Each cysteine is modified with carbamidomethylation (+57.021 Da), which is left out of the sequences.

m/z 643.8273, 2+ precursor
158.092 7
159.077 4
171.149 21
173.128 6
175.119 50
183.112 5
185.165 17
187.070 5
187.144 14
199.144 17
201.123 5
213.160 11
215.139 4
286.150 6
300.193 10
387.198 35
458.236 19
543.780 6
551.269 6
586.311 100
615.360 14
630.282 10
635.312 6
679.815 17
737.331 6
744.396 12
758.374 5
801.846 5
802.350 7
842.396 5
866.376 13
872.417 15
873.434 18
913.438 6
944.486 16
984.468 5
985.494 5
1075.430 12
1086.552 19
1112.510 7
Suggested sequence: DARAEEAVAAQR (99%)
PTMs: none; Formula: C51H87N19O20; Error: +2.0 ppm; Matched intensity: 46%; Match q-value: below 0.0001; Taxon: Ruegeria pomeroyi
Peak identities:
y1-NH3: 158.09
a2: 159.08
y1: 175.12
b2: 187.07
y2-NH3: 286.15
y11(2+): 586.31
y6: 615.36
p-NH3(2+): 635.31
y7: 744.40
b8: 842.40
y8: 873.43
b9: 913.44
y9: 944.49
b10: 984.47

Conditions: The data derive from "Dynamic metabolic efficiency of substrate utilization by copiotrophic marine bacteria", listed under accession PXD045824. The study covers Alteromonas macleodii and Ruegeria pomeroyi DSS-3. Sample details: strain: DSS-3; material: cells; medium: acetate. The peptides result from digestion with trypsin. Instrument = Orbitrap Fusion.